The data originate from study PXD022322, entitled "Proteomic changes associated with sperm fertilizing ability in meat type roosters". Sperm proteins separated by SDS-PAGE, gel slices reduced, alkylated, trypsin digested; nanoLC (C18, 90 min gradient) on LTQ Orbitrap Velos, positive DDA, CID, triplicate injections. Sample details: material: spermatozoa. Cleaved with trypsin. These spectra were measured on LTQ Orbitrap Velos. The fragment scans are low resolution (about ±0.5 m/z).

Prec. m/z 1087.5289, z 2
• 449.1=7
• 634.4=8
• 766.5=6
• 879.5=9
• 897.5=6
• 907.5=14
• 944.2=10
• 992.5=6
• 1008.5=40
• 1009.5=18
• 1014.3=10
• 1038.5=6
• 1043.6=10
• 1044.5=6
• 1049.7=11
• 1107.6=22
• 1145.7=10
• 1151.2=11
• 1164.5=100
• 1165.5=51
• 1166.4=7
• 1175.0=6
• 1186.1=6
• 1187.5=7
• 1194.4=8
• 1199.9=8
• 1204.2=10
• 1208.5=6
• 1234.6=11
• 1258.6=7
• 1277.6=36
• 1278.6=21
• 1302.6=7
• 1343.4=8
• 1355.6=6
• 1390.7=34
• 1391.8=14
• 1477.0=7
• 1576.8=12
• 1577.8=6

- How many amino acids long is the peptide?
  The peptide is 19 residues long.

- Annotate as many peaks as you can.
  449.1 y(4), 634.4 y(6) +GK, 907.5 y(8) +SW, 1008.5 y(9) +T, 1107.6 y(10) +V, 1164.5 y(11) +G, 1277.6 y(12) +I, 1390.7 y(13) +L, 1576.8 y(14) +W, 944.2 y(16)++ +YF, 897.5 b(7), 766.5 b(6)-H2O, 879.5 b(7)-H2O, 992.5 b(8)-H2O, 1009.5 y(9) isotope, 1165.5 y(11) isotope, 1278.6 y(12) isotope, 1391.8 y(13) isotope, 1577.8 y(14) isotope

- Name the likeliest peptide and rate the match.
  TADYFWLIGVTSWGKGC[+57.0215]GR [very high]